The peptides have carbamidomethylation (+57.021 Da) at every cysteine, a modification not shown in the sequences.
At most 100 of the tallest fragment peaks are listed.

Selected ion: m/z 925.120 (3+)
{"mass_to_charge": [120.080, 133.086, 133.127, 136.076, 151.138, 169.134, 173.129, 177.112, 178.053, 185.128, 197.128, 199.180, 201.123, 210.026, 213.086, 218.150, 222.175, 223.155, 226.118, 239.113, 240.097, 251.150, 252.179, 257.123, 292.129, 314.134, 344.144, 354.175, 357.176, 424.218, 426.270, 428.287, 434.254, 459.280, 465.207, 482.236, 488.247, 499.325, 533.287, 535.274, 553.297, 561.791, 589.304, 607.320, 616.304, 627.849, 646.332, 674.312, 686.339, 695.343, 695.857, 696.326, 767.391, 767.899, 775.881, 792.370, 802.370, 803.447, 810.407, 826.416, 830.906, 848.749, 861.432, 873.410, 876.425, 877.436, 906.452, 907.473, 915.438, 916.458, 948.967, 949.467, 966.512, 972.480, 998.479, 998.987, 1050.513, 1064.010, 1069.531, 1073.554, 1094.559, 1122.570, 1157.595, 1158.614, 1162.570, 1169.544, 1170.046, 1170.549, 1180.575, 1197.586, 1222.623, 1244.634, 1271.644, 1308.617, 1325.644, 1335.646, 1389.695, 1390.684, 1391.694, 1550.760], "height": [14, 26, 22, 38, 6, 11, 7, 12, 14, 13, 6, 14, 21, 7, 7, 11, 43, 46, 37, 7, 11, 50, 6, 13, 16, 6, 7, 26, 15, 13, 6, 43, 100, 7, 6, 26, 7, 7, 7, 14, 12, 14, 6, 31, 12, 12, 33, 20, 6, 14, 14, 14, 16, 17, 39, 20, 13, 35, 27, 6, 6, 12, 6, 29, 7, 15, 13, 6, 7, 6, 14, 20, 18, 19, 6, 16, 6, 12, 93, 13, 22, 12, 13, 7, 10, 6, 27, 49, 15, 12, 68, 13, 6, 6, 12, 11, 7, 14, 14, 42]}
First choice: HIPTSAPVYQQPQQQPVAQSYGGYK as its M+1 isotope (90%)
Modified residues: none
Calculated mass: 2771.3667 Da
Intensity explained: 41%
Protein match: LIM and SH3 domain protein 1 (LASP1, Q14847)
Location: 163-187
Taxon: Homo sapiens
Measured neutral mass: 2772.338 Da (M+1 peak)
Assigned peaks: 136.076 imm. Y, 223.155 a2, 251.150 b2, 354.175 internal QQP, 357.176 internal PTSA, 424.218 y4, 482.236 internal QQPQ, 488.247 internal PVYQ, 535.274 y10^2, 553.297 internal PTSAPV, 589.304 b6-18, 607.320 b6, 674.312 y6, 775.881 y14^2, 802.370 y7, 803.447 b8, 830.906 y15-18^2, 873.410 y8, 966.512 b9, 972.480 y9, 1069.531 y10, 1094.559 b10, 1162.570 y21^2, 1180.575 y11-17, 1197.586 y11, 1222.623 b11, 1308.617 y12-17, 1325.644 y12, 1550.760 y14

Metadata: Source organism: Homo sapiens. Precursor fragmentation: HCD.